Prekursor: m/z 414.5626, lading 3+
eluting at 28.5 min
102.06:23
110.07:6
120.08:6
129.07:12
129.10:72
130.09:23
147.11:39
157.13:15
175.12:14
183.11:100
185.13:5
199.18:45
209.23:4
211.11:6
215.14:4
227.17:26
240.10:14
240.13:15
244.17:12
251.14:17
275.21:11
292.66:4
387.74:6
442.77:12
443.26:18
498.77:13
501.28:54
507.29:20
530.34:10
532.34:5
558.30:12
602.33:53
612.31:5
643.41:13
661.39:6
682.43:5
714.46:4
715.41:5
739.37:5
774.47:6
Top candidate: (pyro)-QVEQLEKEKK (very high, 99%)
Chemical formula: C54H92N14O19
Calculated mass: 1240.6663 Da
Matched intensity: 48%
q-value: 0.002
Observed mass: 1240.666 Da
Residues whose order the peaks leave open: Q1-V2, E3-Q4, K7-E8
Ions assigned: imm(E) = 102.06 | y1-H2O = 129.10 | y1-NH3 = 130.09 | y1 = 147.11 | a2 = 183.11 | b2 = 211.11 | y2 = 275.21 | y6(2+) = 387.74 | y7-H2O(2+) = 442.77 | y7-NH3(2+) = 443.26 | y8-H2O(2+) = 507.29 | y4 = 532.34 | y5 = 661.39 | y6 = 774.47

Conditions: Taxon: Homo sapiens. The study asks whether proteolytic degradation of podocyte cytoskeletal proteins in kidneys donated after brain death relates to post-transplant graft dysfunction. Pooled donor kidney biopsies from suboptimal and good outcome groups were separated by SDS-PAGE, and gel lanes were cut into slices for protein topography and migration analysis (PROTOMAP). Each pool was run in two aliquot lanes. Recorded for this sample: run type: fraction series; material: kidney cortex biopsy, pooled; fraction: gel slice 05. enzyme=trypsin. Run on Q Exactive HF.